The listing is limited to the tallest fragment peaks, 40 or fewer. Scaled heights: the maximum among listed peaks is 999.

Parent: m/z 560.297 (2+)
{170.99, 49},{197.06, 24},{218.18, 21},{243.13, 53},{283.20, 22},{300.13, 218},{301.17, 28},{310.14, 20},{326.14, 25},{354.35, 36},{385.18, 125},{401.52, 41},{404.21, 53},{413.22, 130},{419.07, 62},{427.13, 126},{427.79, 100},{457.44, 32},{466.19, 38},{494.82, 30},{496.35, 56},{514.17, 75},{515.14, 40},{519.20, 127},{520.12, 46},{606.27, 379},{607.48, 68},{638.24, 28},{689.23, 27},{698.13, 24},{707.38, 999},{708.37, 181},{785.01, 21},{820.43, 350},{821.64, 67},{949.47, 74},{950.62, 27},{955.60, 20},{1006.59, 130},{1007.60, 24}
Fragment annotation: b2 at 170.99, y2 at 218.18, b3 at 300.13, y7^2 at 354.35, a4 at 385.18, y4 at 404.21, b4 at 413.22, b5-18 at 496.35, b5 at 514.17, y5 at 519.20, y5+i at 520.12, y6 at 606.27, y7-18 at 689.23, y7 at 707.38, y7+i at 708.37, y8 at 820.43, y9 at 949.47, y9+i at 950.62, b10-18 at 955.60, y10 at 1006.59, y10+i at 1007.60
Interpretation: LGEITSDSVAK (0.99)
Modifications: none
Molecular formula: C47H82N12O19
Matched intensity: 79%
Bond coverage: 8 of 10
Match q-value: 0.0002
Protein match: Nitrate reductase alpha chain (narG, P42175)
Observed mass: 1118.579 Da
Order not fixed by the main ion series: S8-V9, A10-K11

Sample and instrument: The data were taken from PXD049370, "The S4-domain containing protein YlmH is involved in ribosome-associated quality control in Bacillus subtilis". organism=Bacillus subtilis subsp. subtilis str. 168. Conditions of this sample: strain: 168; material: cells; medium: LB; extract: anti-FLAG affinity pull-down, in-gel tryptic digest. Digestion protease: trypsin. The instrument was Q Exactive Plus. MS2 resolution: low (0.5 m/z tolerance).